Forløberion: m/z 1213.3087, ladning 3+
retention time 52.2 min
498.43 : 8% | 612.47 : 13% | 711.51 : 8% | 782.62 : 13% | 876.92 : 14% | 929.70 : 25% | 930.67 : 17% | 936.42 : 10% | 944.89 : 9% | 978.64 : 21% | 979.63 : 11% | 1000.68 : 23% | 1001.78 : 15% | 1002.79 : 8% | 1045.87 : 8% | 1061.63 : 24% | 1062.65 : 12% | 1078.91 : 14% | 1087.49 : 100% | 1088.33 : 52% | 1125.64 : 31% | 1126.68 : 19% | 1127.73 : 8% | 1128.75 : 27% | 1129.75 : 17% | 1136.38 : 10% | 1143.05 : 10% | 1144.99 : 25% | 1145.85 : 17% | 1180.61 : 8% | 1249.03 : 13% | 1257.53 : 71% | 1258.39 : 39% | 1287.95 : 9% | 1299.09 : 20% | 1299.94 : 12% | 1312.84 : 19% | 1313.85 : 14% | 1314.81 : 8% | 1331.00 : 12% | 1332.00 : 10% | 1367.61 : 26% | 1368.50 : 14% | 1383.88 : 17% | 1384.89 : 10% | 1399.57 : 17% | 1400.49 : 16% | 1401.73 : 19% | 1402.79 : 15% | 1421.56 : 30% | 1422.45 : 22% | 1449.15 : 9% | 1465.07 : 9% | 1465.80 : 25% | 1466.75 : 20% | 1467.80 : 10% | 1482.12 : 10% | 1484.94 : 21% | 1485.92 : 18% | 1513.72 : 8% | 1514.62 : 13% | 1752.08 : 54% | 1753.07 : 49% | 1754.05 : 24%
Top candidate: VIGTLEEVHM(+15.99)PQN(+0.98)GINHPGITALAQAFAVNPLLR
ID confidence: moderate, 70%
Competing matches: VIGTLEEVHM(+15.99)PQNGIN(+0.98)HPGITALAQAFAVNPLLR (very weak, 10%); VIGTLEEVHM(+15.99)PQNGINHPGITALAQ(+0.98)AFAVNPLLR (very weak, 5%)
Protein: Ran GTPase-activating protein 1 (RANGAP1, P46060)
Measured neutral mass: 3636.904 Da
Annotated peaks, assuming the first:
498.43: y4
612.47: y5
711.51: y6
782.62: y7
876.92: y17++
929.70: y8
930.67: y8 isotope
978.64: b9
979.63: b9 isotope
1000.68: y9
1001.78: y9 isotope
1087.49: y21++
1125.64: b10
1126.68: b10 isotope
1128.75: y10
1129.75: y10 isotope
1144.99: y22++
1180.61: y33+++
1257.53: y24++
1312.84: y12
1313.85: y12 isotope
1331.00: y25++
1383.88: y13
1384.89: y13 isotope
1399.57: y26++
1449.15: y27++
1465.80: b13
1466.75: b13 isotope
1484.94: y14
1485.92: y14 isotope
1513.72: b29++ or y28++
1752.08: y17
1753.07: y17 isotope

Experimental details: Origin (species): Homo sapiens. Conditions of this sample: strain: HEK293 Flp-In T-REx; material: cells; genotype: tetracycline-inducible BirA*-glucocorticoid receptor (wild type GR); treatment: vehicle (ethanol); time: 2 h; temperature: 37 °C (no heat shock); extract: SUMO2/3 immunoprecipitation. The proteins had been digested by trypsin. Tandem mass spectra were obtained on LTQ Orbitrap Elite by means of CID fragmentation. MS2 resolution: low (0.5 m/z tolerance).